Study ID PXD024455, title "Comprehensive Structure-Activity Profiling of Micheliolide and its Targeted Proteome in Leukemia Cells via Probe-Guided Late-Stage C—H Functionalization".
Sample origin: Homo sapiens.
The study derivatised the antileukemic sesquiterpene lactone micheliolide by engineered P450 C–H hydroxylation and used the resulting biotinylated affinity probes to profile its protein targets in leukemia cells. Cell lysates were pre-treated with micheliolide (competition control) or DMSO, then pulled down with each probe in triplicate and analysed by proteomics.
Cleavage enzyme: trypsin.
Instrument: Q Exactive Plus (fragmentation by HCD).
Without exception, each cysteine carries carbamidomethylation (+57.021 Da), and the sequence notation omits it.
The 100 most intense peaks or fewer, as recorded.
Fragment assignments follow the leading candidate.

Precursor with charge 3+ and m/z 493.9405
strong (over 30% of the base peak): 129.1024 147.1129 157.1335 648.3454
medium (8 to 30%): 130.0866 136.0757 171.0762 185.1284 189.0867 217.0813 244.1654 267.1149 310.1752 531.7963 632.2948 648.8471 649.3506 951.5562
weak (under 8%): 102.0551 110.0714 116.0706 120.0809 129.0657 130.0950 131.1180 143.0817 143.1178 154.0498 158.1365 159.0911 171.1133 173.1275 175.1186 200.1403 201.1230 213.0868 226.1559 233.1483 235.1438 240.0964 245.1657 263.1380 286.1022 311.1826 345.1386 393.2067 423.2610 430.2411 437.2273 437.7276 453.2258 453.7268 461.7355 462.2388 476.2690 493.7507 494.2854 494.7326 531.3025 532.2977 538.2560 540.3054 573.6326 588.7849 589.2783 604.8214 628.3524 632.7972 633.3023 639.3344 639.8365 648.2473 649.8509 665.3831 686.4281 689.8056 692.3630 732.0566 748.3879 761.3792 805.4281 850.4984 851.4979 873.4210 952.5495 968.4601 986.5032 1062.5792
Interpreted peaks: 102.0551: immonium E, 129.1024: y1-H2O, 130.0866: y1-NH3, 136.0757: immonium Y, 147.1129: y1, 157.1335: a2, 158.1365: a2 13C, 173.1275: int(IS-CO), 185.1284: b2, 189.0867: int(SE-CO), 201.1230: int(IS), 217.0813: int(SE), 244.1654: a3, 310.1752: y2, 345.1386: int(SEQ), 423.2610: y3, 476.2690: y8++, 531.3025: y9-H2O++, 531.7963: y9-NH3++, 532.2977: y9-NH3++ 13C, 540.3054: y9++, 604.8214: y10++, 639.3344: y11-H2O++, 639.8365: y11-H2O++ 13C, 648.3454: y11++, 648.8471: y11++ 13C, 649.3506: y11++ 13C2, 649.8509: y11++ 13C3, 665.3831: y5, 850.4984: y7, 851.4979: y7 13C, 951.5562: y8, 1062.5792: y9-NH3
Best candidate: AISEQTGKELLYK
Probability: 99%
PTMs: none; Monoisotopic mass: 1478.7981 Da; Error: +1.1 ppm; Matched intensity: 70%; Bonds covered: 9 of 12; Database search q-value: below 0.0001; Species: Homo sapiens; Precursor neutral mass: 1478.800 Da; Order taken from the database: A1-I2, G7-K8, E9-L10